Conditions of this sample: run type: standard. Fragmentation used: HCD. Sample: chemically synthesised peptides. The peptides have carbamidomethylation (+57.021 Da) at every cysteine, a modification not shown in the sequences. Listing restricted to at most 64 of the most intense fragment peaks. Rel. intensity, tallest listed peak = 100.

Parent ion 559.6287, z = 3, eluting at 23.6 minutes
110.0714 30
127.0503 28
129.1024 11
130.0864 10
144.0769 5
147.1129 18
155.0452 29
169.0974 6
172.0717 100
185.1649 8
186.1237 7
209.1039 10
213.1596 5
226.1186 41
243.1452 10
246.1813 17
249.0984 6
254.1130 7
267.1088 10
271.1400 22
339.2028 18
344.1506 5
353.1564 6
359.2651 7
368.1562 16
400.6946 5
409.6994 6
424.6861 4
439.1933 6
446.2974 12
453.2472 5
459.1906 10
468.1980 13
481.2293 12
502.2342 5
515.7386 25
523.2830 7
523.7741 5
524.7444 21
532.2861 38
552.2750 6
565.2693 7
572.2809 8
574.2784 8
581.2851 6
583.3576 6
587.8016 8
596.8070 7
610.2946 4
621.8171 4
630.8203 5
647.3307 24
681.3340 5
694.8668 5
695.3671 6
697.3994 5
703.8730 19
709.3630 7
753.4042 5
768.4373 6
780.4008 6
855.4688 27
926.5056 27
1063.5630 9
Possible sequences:
* GNVLTEHASANHSLVK [99%]
Modified residues: none | Molecular formula: C71H117N23O24 | Theoretical neutral mass: 1675.8642 Da | Mass error: +0.1 ppm | Explained intensity: 66% | Neutral mass: 1675.864 Da | Order not shown by the fragments: G1-N2
Interpreted peaks:
- b2+, 172.0717
- y10++, 532.2861
- imm. H, 110.0714
- b2-NH3+, 155.0452
- y9+, 926.5056
- y8+, 855.4688
- y12++, 647.3307
- b3+, 271.1400
- y13++, 703.8730
- y1+, 147.1129
- y2+, 246.1813
- int. TEH, 368.1562
- y4+, 446.2974
- y1-H2O+, 129.1024
- y1-NH3+, 130.0864
- int. EH, 267.1088
- int. HA, 209.1039
- a3+, 243.1452
- y10+, 1063.5630
- int. VL-CO, 185.1649
- y11-H2O++, 587.8016
- y11++, 596.8070
- b3-NH3+, 254.1130
- y10-H2O++, 523.2830
- y3+, 359.2651
- y5+, 583.3576
- y7+, 768.4373
- int. EH-H2O, 249.0984
- int. TEHA, 439.1933
- y13-H2O++ isotope, 695.3671
- int. VL, 213.1596
- y6+, 697.3994
- y10-NH3++, 523.7741
- a2+, 144.0769
- y14++, 753.4042
- y13-H2O++, 694.8668